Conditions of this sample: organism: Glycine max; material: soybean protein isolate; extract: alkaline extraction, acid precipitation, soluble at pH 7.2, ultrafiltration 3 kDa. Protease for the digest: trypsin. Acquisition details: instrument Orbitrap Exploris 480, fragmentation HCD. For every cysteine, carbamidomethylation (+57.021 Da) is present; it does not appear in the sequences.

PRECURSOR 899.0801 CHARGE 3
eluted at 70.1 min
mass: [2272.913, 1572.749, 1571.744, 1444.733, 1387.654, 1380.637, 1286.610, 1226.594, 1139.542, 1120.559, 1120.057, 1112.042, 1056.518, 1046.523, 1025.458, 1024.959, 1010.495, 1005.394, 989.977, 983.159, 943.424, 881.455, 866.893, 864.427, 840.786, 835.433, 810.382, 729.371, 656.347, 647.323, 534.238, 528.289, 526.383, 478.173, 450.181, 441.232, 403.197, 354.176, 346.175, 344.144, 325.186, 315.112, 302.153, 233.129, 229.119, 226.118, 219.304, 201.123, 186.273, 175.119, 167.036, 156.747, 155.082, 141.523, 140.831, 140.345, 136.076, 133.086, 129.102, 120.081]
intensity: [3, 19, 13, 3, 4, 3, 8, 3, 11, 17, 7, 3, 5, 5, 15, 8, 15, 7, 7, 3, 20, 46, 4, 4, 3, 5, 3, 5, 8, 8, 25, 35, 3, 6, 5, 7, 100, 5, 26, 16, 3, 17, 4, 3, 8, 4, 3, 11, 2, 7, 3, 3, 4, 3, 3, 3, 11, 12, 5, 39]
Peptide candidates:
1. [+27.9949]-GIFGMIYPGCPSTFEEPQQPQQR | 0.90
PTMs: formylation on the N-terminus; Formula: C119H175N31O37S2; Theoretical neutral mass: 2694.2207 Da; Backbone bonds with an ion: 14 of 22; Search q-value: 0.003; Taxon: Glycine max; Precursor neutral mass: 2694.218 Da; Residues the ladder does not order: G1-F3, P8-C10, P11-S12, P17-Q18, P20-Q22
Identified fragments: Imm-F = 120.08, Imm-Y = 136.08, internal PG = 155.08, y1 = 175.12, internal PQ = 226.12, internal GMI = 302.15, internal PGC = 315.11, b3 = 346.18, internal PQQ = 354.18, b4 = 403.20, y7++ = 441.23, internal YPGC = 478.17, y4 = 528.29, b5 = 534.24, b6 = 647.32, y5 = 656.35, b7 = 810.38, y7-NH3 = 864.43, y7 = 881.46, y16++ = 943.42, y8 = 1010.50, y17++ = 1024.96, y17++ isotope = 1025.46, y9 = 1139.54, y10 = 1286.61, y11 = 1387.65, y13 = 1571.74, y13 isotope = 1572.75